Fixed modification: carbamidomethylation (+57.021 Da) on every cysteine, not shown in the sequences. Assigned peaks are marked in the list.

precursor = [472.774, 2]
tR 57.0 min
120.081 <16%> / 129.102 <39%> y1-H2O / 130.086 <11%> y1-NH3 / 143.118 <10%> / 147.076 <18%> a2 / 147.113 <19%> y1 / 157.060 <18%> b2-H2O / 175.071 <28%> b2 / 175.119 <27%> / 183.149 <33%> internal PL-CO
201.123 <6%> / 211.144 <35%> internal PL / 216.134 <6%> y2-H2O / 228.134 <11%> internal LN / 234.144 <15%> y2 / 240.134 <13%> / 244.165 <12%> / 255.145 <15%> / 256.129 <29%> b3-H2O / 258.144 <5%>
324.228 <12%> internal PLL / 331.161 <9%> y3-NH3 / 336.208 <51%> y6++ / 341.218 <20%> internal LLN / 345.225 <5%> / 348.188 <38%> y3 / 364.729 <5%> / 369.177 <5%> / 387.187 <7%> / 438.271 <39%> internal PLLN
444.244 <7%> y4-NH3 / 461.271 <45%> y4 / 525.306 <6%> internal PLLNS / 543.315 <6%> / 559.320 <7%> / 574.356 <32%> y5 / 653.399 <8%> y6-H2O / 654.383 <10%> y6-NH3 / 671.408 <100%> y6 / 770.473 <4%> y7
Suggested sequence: SSVPLLNSK
Confidence: 0.99
Formula: C41H73N11O14
Calculated monoisotopic mass: 943.5338 Da
Matched intensity: 82%
Bond coverage: 7 of 8
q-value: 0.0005
Cleavage: one end was not made by the enzyme
Residues the ladder does not order: none

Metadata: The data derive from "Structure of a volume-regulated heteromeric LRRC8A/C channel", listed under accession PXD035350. Species in the dataset: Homo sapiens and Mus musculus. Digest: trypsin. MS/MS acquired on Orbitrap Exploris 480.